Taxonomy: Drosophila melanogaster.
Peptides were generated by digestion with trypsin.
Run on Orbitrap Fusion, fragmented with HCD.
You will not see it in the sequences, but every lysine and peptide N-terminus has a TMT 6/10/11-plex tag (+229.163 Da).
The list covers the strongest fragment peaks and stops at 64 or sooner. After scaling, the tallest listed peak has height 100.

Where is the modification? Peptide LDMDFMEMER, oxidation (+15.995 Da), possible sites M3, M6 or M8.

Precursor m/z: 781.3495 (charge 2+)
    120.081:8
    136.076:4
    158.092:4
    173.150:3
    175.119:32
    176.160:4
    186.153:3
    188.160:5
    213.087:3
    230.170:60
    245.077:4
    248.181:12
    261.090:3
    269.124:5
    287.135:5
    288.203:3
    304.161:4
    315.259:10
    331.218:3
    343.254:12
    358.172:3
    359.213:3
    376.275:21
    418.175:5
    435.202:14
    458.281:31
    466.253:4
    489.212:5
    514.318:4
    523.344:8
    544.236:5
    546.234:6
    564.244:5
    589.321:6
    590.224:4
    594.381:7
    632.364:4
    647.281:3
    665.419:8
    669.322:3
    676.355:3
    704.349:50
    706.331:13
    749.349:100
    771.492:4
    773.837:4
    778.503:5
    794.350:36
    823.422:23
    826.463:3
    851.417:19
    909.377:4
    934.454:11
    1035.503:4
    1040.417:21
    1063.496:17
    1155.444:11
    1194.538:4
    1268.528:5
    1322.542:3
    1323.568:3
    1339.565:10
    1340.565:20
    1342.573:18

Modification site M6, peptide LDMDFM(ox)EMER. The ions y3+ at 435.202 and y4+ at 564.244 fit M6 and not M8. Compatible with b3+ at 589.321, b4+ at 704.349 and b5+ at 851.417: M6. Not compatible: M3.

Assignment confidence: almost certain
Explained peaks:
175.12,y1+
304.16,y2+
435.20,y3+
564.24,y4+
343.25,b1+
458.28,b2+
589.32,b3+
704.35,b4+
851.42,b5+
158.09,y1-NH3+
287.14,y2-NH3+
418.18,y3-NH3+
546.23,y4-H2O+
647.28,y5-CH4SO+
794.35,y6-CH4SO+
909.38,y7-CH4SO+
1040.42,y8-CH4SO+
1155.44,y9-CH4SO+
934.45,b6-CH4SO+
1063.50,b7-CH4SO+
1194.54,b8-CH4SO+
315.26,a1+
676.36,a4+
823.42,a5+
749.35,p-CH4SO++
120.08,imm. F
230.17,tag ion